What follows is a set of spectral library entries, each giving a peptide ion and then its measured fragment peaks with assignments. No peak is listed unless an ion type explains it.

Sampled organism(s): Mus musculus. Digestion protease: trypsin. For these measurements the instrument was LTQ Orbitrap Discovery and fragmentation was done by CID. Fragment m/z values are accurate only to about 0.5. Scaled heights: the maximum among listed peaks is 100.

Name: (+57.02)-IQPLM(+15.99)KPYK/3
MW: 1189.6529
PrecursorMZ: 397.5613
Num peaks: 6
143.1 11 a1
299.2 7 b2
437.8 10 y7-18^2+
446.8 100 y7^2+
510.8 3 y8^2+
682.2 3 y5
Probability correct: 85%